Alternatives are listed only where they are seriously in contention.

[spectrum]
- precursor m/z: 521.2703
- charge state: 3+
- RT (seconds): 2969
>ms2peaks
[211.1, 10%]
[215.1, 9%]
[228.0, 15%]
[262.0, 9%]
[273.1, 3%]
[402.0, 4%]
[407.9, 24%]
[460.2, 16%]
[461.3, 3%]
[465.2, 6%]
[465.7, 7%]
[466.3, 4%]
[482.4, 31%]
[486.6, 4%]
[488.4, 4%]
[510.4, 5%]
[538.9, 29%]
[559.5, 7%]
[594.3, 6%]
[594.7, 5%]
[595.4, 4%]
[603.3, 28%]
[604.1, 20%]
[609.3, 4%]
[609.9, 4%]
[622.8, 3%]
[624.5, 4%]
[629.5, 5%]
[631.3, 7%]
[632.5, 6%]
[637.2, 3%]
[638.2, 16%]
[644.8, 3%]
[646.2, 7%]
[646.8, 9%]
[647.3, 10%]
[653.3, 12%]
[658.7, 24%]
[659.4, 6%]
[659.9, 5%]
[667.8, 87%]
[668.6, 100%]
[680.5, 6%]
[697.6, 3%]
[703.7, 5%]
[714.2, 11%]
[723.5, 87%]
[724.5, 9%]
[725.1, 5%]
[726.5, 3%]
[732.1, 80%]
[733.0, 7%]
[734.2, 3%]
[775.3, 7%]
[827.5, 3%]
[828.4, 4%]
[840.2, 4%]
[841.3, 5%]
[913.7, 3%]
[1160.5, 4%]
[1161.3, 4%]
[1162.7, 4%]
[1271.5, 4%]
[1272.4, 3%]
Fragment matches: 211.1 b2-NH3, 228.0 b2, 273.1 y2-NH3, 407.9 y7 2+, 460.2 y4, 461.3 y4 isotope, 465.2 y8 2+, 482.4 y12-H2O 3+, 538.9 y9 2+, 603.3 y10 2+, 667.8 y11 2+, 732.1 y12 2+
Call: VQEEFDRVVGLDR [very high]
Calculated mass: 1560.7896 Da
Precursor error: -0.4 ppm
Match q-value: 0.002
Protein: Cytochrome P450 98A3 (CYP98A3, O22203)
Order not fixed by the main ion series: R7-V9, G10-R13

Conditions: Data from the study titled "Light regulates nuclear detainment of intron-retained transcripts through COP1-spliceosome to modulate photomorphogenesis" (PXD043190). Species sampled: Arabidopsis thaliana. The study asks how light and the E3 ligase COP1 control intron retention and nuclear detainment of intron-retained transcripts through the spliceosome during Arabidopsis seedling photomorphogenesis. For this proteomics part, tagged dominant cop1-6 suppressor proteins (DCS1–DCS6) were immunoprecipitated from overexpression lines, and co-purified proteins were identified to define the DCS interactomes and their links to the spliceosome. The sample: genotype: DCS6 overexpression (YFP tag); treatment: immunoprecipitation bait DCS6 (YFP tag). Peptides were generated by digestion with trypsin. Measured on Orbitrap Fusion (HCD). Expect fragment mass errors of up to 0.5 m/z.